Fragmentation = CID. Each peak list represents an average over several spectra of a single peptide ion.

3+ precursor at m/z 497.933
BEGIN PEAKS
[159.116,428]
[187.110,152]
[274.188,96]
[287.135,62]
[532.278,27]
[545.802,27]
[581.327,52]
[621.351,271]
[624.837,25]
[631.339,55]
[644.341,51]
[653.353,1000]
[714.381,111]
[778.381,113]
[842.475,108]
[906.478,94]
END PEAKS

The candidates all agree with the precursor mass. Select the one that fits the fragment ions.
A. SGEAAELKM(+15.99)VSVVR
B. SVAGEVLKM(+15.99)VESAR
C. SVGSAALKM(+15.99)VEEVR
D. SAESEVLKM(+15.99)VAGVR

Answer: C (SVGSAALKM(+15.99)VEEVR). b and y ion matches: 1 for A, 2 for B, 10 for C and 1 for D.

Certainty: 0.99
Fragment ions:
653.353: y12 2+
159.116: a2
621.351: y12-CH4SO 2+
187.110: b2
778.381: y6
714.381: y6-CH4SO
842.475: y7-CH4SO
274.188: y2
906.478: y7
287.135: int(GSAA)
631.339: y5
581.327: y10 2+
644.341: y12-H2O 2+
545.802: y9 2+
532.278: y4
624.837: y11 2+